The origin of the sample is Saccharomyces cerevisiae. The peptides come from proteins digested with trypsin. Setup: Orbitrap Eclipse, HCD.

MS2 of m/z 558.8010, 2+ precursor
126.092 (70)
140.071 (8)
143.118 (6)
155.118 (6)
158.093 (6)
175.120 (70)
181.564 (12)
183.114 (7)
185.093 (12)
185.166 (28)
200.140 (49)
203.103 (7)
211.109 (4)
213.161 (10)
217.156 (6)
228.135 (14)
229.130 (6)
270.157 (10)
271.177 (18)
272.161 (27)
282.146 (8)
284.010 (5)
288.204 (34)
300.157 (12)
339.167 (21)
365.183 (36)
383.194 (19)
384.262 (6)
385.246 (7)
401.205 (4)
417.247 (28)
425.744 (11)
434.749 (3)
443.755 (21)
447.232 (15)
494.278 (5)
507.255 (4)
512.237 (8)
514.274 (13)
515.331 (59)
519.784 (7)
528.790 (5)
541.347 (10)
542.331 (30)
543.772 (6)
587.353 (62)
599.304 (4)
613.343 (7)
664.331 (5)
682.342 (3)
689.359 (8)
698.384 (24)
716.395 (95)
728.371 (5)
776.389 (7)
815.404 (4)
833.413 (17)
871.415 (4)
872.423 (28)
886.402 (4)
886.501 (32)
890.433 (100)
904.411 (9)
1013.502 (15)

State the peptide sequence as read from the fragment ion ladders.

At charge 2+, a precursor m/z of 558.8010 gives a neutral mass of 1115.587 Da.

y ladder as read from the C-terminus, with water plus a proton (19.018) as the base:
y1 175.120: +156.102 = R
y2 288.204: +113.084 = L/I
y3 417.247: +129.043 = E
y? 587.353: +170.106 = possibly A + V, or G + L/I
y? 716.395: +129.042 = E
y? 886.501: +170.106 = possibly A + V, or G + L/I
MH+ minus the last y ion: 230.09 = possibly E + T, or M + V

Combined: (230.09 Da)(170.106 Da)E(170.106 Da)ELR. These steps give only the mass of each gap. Mass does not tell L from I, so L stands for either.

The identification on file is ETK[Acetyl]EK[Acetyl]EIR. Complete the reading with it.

ET accounts for the 230.09 gap (calc. 230.090).
K[Acetyl] accounts for the 170.106 gap (calc. 170.106).
K[Acetyl] accounts for the 170.106 gap (calc. 170.106).
Total: 1115.582 Da calculated, 1115.587 Da from the precursor.

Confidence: 0.90
Peaks accounted for: 175.12 (y1), 288.20 (y2), 417.25 (y3), 587.35 (y4), 716.40 (y5), 886.50 (y6), 443.76 (y6^2), 494.28 (y7^2), 401.21 (b3), 158.09 (y1-NH3), 271.18 (y2-NH3), 698.38 (y5-H2O), 434.75 (y6-H2O^2), 383.19 (b3-H2O), 512.24 (b4-H2O), 682.34 (b5-H2O), 203.10 (a2), 599.30 (internal K[Acetyl]EK[Acetyl]E), 126.09 (imm. K(ac)-NH3), 143.12 (imm. K(ac))